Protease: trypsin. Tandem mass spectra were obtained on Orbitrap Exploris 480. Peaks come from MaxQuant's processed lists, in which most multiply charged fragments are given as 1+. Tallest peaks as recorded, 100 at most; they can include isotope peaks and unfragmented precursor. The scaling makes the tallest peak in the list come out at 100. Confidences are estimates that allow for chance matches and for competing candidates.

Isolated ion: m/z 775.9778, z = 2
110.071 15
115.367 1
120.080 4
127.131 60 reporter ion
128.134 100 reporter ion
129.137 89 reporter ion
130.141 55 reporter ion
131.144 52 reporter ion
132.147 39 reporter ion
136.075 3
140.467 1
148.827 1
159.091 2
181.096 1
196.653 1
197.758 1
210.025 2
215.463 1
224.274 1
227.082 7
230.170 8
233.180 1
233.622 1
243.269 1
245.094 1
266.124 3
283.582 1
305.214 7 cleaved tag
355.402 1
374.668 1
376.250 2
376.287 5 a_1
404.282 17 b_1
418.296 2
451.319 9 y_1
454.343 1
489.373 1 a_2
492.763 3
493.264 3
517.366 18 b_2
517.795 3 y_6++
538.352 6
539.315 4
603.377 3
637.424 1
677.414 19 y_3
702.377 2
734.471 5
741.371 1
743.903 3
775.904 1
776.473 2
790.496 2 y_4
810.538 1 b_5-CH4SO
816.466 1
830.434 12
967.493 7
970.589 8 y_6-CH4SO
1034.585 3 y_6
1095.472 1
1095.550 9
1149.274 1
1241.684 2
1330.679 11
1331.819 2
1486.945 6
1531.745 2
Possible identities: {"[+304.2071]-VIPM[+15.9949]LPEK[+304.2071]": "very likely"}
PTMs: a TMTpro tag on the N-terminus, oxidation on M4 and a TMTpro tag on K8
Elemental formula: C59[13C]14H125N11[15N]4O18S
Cleavages seen: 5 of 7
Order not fixed by the main ion series: P3-M4, P6-E7